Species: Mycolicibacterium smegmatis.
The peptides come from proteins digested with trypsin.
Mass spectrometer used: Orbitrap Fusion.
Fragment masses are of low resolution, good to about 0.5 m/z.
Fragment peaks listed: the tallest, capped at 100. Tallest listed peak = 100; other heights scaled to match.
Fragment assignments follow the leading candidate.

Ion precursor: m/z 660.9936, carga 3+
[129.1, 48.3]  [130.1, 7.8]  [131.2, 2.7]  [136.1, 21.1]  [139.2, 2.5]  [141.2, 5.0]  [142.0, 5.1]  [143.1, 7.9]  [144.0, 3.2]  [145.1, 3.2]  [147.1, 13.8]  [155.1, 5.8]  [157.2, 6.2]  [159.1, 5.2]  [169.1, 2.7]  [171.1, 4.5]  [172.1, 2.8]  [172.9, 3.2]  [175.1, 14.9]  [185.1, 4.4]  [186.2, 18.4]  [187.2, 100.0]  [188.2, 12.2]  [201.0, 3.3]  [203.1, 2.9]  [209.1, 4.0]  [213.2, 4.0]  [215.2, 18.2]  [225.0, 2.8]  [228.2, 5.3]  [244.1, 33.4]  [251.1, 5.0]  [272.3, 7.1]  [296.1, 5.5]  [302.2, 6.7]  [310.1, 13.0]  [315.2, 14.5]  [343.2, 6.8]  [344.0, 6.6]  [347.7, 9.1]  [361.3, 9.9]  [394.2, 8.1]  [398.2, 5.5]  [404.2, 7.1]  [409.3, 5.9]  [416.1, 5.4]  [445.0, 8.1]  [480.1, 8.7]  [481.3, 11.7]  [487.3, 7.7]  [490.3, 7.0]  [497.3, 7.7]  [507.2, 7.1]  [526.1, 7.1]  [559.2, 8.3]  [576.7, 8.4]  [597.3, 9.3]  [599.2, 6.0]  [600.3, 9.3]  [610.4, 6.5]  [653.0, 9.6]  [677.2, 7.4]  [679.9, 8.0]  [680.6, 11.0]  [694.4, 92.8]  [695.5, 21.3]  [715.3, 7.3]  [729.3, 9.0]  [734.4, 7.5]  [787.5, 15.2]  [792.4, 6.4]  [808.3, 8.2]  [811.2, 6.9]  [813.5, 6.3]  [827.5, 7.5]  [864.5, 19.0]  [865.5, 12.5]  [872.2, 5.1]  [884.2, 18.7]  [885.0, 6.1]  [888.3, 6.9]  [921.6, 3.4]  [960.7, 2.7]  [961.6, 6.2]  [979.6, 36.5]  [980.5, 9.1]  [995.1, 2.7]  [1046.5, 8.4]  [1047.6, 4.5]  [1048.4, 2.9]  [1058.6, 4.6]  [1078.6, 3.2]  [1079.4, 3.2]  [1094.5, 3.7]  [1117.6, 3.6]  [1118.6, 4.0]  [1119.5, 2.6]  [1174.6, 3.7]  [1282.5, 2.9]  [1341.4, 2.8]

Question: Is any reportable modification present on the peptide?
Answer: No, there is none to report.

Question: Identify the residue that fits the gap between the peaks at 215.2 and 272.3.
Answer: A residue mass of 57.0, that of glycine (G), matches the observed gap of 57.1.

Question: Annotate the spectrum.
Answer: 147.1 -> y1 | 310.1 -> y2 | 409.3 -> y3 | 888.3 -> y7 | 445.0 -> y7++ | 1046.5 -> y9 | 1117.6 -> y10 | 559.2 -> y10++ | 884.2 -> y16++ | 215.2 -> b2 | 272.3 -> b3 | 864.5 -> b8 | 729.3 -> b14++ | 129.1 -> y1-H2O | 497.3 -> b5-H2O | 187.2 -> a2 | 244.1 -> a3 | 136.1 -> imm. Y | 865.5 -> b8 iso1 | 1047.6 -> y9 iso1

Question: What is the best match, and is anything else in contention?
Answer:
1. TIGKDGEYASAHNLDVYK	99%

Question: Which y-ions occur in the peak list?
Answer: y1, y2, y3, y7, y9, y10 and y16.